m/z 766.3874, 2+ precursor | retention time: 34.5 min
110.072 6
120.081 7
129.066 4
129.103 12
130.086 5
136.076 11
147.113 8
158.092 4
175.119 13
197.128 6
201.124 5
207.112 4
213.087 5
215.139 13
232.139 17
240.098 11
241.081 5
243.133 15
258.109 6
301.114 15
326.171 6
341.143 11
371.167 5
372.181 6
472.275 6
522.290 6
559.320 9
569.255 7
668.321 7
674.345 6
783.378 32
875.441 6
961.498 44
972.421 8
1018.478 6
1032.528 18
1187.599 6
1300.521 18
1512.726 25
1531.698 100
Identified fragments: 120.081 = imm(F); 129.103 = y1-H2O; 130.086 = y1-NH3; 147.113 = y1; 215.139 = a2; 243.133 = b2; 341.143 = internal PDQ; 372.181 = b3; 522.290 = y4; 569.255 = internal PDQVE; 668.321 = b6; 961.498 = y8; 1032.528 = y9
Leading candidate: LEEQAPDQVEVFK (confidence 0.99)
Modified residues: none
Calculated mass: 1530.7566 Da
Error: +2.4 ppm
Matched intensity: 32%
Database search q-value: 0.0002
Organism: Apis mellifera

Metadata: The sample derives from Apis mellifera. Digestion enzyme: trypsin. Acquisition was done on Q Exactive.